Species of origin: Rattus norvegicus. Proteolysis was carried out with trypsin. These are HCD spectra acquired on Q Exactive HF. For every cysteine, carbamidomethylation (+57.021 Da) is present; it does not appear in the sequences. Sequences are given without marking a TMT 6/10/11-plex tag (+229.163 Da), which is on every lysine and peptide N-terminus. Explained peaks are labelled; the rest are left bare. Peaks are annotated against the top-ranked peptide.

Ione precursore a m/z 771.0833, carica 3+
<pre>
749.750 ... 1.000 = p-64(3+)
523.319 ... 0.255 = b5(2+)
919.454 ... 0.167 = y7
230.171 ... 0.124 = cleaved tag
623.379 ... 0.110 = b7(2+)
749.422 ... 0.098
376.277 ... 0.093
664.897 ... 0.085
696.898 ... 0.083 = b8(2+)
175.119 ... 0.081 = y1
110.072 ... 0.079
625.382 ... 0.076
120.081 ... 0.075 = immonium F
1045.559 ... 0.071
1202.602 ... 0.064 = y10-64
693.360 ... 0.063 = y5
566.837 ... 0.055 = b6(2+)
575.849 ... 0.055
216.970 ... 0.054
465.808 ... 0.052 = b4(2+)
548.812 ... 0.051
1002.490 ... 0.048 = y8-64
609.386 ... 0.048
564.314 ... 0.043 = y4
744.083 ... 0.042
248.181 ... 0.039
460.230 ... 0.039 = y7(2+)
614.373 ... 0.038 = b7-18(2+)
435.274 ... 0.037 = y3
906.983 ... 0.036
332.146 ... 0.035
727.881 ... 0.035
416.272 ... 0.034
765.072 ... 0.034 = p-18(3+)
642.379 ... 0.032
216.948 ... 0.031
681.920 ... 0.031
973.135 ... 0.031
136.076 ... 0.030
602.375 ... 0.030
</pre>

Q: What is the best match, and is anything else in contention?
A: LKTEDSLM[Oxidation]PEEEFLR (very strong)

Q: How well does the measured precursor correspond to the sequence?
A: The deviation from the calculated m/z of 771.0800 is +4.2 ppm.